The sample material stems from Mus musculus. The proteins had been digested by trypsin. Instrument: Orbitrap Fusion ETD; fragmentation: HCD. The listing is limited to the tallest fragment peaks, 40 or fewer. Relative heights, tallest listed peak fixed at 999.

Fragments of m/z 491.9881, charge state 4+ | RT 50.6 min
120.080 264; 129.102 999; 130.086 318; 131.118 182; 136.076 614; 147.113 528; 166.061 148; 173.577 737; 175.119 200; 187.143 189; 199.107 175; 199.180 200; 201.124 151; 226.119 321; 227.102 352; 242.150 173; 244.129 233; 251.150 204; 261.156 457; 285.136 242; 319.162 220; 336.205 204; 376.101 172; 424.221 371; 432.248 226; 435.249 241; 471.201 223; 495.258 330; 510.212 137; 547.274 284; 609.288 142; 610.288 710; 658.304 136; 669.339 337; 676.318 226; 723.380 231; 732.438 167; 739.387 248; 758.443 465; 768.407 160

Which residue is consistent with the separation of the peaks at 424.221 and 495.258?
The residue matching the gap of 71.037 is alanine (A), residue mass 71.037.

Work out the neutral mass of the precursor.
The expression (m/z − 1.00728) × 4 evaluates to 1963.923 Da.

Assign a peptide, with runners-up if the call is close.
LQFHNVKPEC(mmts)LDAYNK (prob. 0.99)

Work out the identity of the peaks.
imm F at 120.08 | y1-H2O at 129.10 | y1-NH3 at 130.09 | imm Y at 136.08 | y1 at 147.11 | int PE-CO at 199.11 | int PE at 227.10 | b2 at 242.15 | y2-NH3 at 244.13 | y2 at 261.16 | int FH at 285.14 | int PEC(mmts) at 376.10 | y3 at 424.22 | y4 at 495.26 | y5 at 610.29 | b11-H2O++ at 669.34 | y6 at 723.38 | b6 at 739.39

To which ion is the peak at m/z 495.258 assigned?
m/z 495.258 is assigned as y4, that is, the last 4 residues (AYNK), charge 1+.

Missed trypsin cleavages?
There are none.